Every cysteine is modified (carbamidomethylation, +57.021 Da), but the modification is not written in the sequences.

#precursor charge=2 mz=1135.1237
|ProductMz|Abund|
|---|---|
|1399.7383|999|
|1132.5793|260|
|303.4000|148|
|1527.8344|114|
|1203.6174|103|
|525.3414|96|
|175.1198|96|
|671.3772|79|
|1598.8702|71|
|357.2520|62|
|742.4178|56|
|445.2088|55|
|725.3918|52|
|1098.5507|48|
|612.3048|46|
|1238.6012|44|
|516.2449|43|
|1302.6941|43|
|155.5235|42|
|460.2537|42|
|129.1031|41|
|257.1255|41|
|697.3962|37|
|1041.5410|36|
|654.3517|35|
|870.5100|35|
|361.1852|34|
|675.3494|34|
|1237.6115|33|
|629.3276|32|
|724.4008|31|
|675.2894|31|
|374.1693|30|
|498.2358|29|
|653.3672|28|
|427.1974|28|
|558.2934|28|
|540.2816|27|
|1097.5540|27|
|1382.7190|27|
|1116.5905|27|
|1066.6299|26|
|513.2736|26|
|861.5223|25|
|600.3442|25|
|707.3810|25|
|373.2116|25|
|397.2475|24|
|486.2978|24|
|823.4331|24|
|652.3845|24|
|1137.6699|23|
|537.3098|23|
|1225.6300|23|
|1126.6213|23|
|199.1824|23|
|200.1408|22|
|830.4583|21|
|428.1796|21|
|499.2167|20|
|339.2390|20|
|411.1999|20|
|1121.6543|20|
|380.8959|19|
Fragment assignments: y1 175.1198, a2 199.1824, int AK 200.1408, int ANA 257.1255, y3 361.1852, int ISTA 373.2116, int STAN 374.1693, b4-H2O 397.2475, y4 460.2537, b5 486.2978, b6 600.3442, b7-H2O 653.3672, b7-NH3 654.3517, b7 671.3772, b8-H2O 724.4008, b8-NH3 725.3918, b8 742.4178, b9 870.5100, b11 1066.6299, precursor-NH3^2+ 1126.6213, y10 1132.5793, b12 1137.6699, y11 1203.6174, y12 1302.6941, y13-NH3 1382.7190, y13 1399.7383, y14 1527.8344, y15 1598.8702
Candidates: {"LISTANAAKPVAPYNQAVVADR": "99%"}
Formula: C100H165N29O31
Precursor mass error: +4.5 ppm
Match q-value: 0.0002
Protein: RutC family protein UK114 (UK114, Q9V3W0)
Species: Drosophila melanogaster

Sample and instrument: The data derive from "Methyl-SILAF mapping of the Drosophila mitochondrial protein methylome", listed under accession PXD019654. The sample material stems from Drosophila melanogaster. The proteins underwent trypsin digestion. Fragmentation | HCD.